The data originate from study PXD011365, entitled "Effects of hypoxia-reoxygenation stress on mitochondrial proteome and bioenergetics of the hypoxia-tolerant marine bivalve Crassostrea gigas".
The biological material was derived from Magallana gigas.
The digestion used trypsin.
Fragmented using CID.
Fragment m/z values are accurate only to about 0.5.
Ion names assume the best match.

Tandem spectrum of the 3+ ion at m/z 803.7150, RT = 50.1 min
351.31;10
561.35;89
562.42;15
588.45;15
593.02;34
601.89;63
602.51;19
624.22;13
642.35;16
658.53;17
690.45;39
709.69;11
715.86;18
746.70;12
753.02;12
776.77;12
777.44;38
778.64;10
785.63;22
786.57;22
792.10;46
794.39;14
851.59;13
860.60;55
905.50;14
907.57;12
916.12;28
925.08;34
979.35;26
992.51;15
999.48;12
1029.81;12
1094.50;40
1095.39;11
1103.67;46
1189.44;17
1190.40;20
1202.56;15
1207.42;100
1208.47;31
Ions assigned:
351.31 y3
561.35 y5
690.45 y6
777.44 y7
905.50 y8
992.51 y9
1202.56 y11
601.89 y11^2+
658.53 y12^2+
715.86 y13^2+
979.35 b9
1094.50 b10
1207.42 b11
709.69 b13^2+
753.02 b14^2+
860.60 b16^2+
925.08 b17^2+
1103.67 b20^2+
593.02 y11-H2O^2+
851.59 b16-H2O^2+
916.12 b17-H2O^2+
562.42 y5 iso1
1095.39 b10 iso1
1208.47 b11 iso1
Proposed peptides:
#1 YTASNNDNVDLPISQSEPIM(ox)GK - fairly high
Chemical formula: C101H161N27O39S; Calculated mass: 2408.1166 Da; Bonds covered: 10 of 21; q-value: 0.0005; Source protein: Protein VPRBP (CGI_10027448, K1Q5P2); Position in protein: 398-419; Measured neutral mass: 2408.123 Da; Residues the ladder does not order: Y1-V9, P12-I13, P18-I19, G21-K22